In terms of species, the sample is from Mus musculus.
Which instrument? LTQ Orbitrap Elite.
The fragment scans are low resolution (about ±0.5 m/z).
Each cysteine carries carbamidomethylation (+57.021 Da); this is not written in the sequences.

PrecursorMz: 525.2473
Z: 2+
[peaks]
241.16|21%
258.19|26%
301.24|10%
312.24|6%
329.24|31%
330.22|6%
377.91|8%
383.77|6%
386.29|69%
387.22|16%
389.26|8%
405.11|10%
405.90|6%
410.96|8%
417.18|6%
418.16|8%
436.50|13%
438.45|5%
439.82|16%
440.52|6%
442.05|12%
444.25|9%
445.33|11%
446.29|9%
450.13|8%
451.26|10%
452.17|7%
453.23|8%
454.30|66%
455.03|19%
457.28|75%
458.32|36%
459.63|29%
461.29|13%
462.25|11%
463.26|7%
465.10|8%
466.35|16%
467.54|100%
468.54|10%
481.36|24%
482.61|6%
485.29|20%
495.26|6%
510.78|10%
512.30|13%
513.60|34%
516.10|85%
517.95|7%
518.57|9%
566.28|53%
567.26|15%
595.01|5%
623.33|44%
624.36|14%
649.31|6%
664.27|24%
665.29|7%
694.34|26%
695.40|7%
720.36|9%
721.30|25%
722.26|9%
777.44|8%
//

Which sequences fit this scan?
TRAPS[Phospho]PQGR
Certainty: 0.99

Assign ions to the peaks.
{"516.10": "p-H2O^2", "457.28": "y4", "623.33": "y6-H3PO4", "329.24": "b3", "258.19": "b2", "694.34": "y7-H3PO4", "721.30": "y6", "241.16": "b2-NH3", "301.24": "a3", "720.36": "b7-H3PO4", "722.26": "y6+i", "777.44": "b8-H3PO4", "389.26": "b8-H3PO4^2", "695.40": "y7-H3PO4+i", "312.24": "b3-NH3", "495.26": "b5-H3PO4"}

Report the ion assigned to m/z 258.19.
What appears at m/z 258.19 is b2, namely the first 2 residues (TR), charge 1+.

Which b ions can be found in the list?
b2 and b3.

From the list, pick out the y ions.
y4 and y6.